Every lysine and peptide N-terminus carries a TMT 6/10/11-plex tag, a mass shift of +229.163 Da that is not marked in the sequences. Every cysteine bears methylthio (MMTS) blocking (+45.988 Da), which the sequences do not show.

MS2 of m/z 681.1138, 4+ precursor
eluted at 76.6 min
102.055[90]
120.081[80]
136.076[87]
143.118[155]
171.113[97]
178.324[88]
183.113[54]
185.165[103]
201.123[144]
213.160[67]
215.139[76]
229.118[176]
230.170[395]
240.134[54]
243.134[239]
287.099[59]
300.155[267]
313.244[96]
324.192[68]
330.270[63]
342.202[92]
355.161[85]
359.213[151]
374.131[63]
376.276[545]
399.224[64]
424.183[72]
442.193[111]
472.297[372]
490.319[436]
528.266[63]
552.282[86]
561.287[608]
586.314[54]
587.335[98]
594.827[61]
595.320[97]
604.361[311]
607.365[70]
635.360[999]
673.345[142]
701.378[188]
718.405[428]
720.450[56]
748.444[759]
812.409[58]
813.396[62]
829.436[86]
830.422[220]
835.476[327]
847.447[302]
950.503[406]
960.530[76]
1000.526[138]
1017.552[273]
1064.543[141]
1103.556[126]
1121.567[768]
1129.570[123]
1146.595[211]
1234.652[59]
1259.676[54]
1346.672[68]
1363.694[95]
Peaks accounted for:
376.276 y1 +K
490.319 y2 +N
604.361 y3 +N
718.405 y4 +N
847.447 y5 +E
960.530 y6 +L
1017.552 y7 +G
1146.595 y8 +E
1259.676 y9 +I
359.213 b1 +E
472.297 b2 +L
635.360 b3 +Y
748.444 b4 +L
835.476 b5 +S
950.503 b6 +N(+0.98)
1064.543 b7 +N
1121.567 b8 +G
1234.652 b9 +I
1363.694 b10 +E
587.335 y3-NH3
701.378 y4-NH3
830.422 y5-NH3
1000.526 y7-NH3
1129.570 y8-NH3
1103.556 b8-H2O
1346.672 b10-NH3
607.365 a3
720.450 a4
143.118 int. GI-CO
171.113 int. GI
183.113 int. LS-H2O
185.165 int. VI-CO
201.123 int. LS
213.160 int. VI
215.139 int. IE-CO
229.118 int. EV
243.134 int. IE
287.099 int. N(+0.98)NG
300.155 int. GIE
324.192 int. IEV-H2O
342.202 int. IEV
374.131 int. SN(+0.98)NG
399.224 int. GIEV
102.055 immonium E
136.076 immonium Y
230.170 whole tag
Candidate peptides:
#1 ELYLSN(+0.98)NGIEVIEGLENNNK (75%)
#2 ELYLSNN(+0.98)GIEVIEGLENNNK (25%)
Localization is not certain.
Source protein: Protein phosphatase 1 regulatory subunit 7 (Ppp1r7, Q3UM45)
Location: 257-276
Protein's organism: Mus musculus
Measured neutral mass: 2720.426 Da

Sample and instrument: Origin (species): Mus musculus. Conditions of this sample: strain: C57BL/6J; material: quadriceps muscle; extract: TiO2 phosphopeptide enrichment (acetyl-lysine flow-through); sex: female; mixed groups: young, aged, aged + Corylin, pooled reference. Enzyme: trypsin. Mass spectrometer: Orbitrap Fusion Lumos.